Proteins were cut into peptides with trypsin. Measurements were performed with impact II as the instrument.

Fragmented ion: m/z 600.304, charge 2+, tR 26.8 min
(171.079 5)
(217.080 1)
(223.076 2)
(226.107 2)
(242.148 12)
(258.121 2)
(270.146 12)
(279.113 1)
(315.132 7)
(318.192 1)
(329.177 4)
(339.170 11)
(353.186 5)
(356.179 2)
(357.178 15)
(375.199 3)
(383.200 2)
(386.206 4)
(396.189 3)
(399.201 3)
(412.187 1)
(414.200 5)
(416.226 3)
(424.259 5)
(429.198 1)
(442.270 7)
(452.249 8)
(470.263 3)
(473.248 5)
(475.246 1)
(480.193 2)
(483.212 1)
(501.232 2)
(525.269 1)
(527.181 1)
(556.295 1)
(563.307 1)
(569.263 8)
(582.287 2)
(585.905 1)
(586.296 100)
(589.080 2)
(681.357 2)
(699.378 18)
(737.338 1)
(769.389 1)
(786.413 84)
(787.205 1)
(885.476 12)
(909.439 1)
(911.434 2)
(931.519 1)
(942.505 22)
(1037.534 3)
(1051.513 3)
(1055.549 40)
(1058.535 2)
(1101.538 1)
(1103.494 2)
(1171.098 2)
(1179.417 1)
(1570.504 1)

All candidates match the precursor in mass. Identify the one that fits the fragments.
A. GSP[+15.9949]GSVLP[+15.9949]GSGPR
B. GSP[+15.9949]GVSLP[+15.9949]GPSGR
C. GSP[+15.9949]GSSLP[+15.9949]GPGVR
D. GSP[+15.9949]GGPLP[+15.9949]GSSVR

B = GSP[+15.9949]GVSLP[+15.9949]GPSGR. The b and y ion matches total 9 for A, 11 for B, 4 for C and 5 for D.

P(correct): 0.90
What each peak is:
586.30  y6
786.41  y8
1055.55  y11
942.51  y10
699.38  y7
357.18  internal-SP[+15.9949]GV
270.15  internal-P[+15.9949]GV
885.48  y9
315.13  b4
473.25  y5
414.20  b5
386.21  a5
416.23  y4
470.26  internal-P[+15.9949]GVSL
399.20  y4-NH3
1037.53  y11-H2O
396.19  b5-H2O
501.23  b6
412.19  internal-P[+15.9949]GPSG
769.39  y8-NH3